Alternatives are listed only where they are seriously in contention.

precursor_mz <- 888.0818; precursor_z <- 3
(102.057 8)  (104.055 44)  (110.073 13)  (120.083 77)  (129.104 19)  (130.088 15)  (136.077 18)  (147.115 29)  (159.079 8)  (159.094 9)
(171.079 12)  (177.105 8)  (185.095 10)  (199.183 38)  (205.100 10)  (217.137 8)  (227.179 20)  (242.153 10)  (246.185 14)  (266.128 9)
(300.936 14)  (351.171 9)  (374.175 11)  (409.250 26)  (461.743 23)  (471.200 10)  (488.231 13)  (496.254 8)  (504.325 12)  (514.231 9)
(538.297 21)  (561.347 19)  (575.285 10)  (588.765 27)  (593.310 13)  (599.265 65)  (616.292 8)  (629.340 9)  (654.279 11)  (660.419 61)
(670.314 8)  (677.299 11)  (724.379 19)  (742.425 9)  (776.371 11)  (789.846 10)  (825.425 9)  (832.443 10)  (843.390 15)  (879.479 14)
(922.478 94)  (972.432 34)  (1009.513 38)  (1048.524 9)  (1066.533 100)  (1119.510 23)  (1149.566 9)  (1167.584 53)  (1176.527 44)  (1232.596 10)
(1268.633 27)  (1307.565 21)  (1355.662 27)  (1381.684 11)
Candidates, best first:
  GFEHQPFEFGMSTTGSPTWEYVK	confident, 99%
PTMs: none | Chemical formula: C123H168N28O37S | Calculated mass: 2661.1846 Da | Matched intensity: 76% | Bonds covered: 19 of 22 | Measured neutral mass: 2661.224 Da
Assignments:
| m/z | ion |
|---|---|
| 102.057 | Imm-E |
| 104.055 | Imm-M |
| 110.073 | Imm-H |
| 120.083 | Imm-F |
| 129.104 | y1-H2O |
| 130.088 | y1-NH3 |
| 136.077 | Imm-Y |
| 147.115 | y1 |
| 159.079 | int TG |
| 159.094 | Imm-W |
| 177.105 | a2 |
| 185.095 | int SP |
| 205.100 | b2 |
| 246.185 | y2 |
| 266.128 | int HQ |
| 374.175 | int PFE |
| 409.250 | y3 |
| 461.743 | y7++ |
| 471.200 | b4 |
| 496.254 | y8-H2O++ |
| 538.297 | y4 |
| 575.285 | y10-H2O++ |
| 588.765 | b10++ |
| 599.265 | b5 |
| 677.299 | int PTWEY |
| 724.379 | y5 |
| 776.371 | int PTWEYV |
| 789.846 | b14-H2O++ |
| 825.425 | y6 |
| 843.390 | b7 |
| 922.478 | y7 |
| 972.432 | b8 |
| 1009.513 | y8 |
| 1048.524 | y9-H2O |
| 1066.533 | y9 |
| 1119.510 | b9 |
| 1149.566 | y10-H2O |
| 1167.584 | y10 |
| 1176.527 | b10 |
| 1268.633 | y11 |
| 1307.565 | b11 |
| 1355.662 | y12 |

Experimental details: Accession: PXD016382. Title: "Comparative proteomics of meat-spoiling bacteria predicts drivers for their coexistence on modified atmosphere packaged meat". Digestion protease: trypsin. The mass spectrometer used was Q Exactive HF-X, with HCD as the fragmentation method.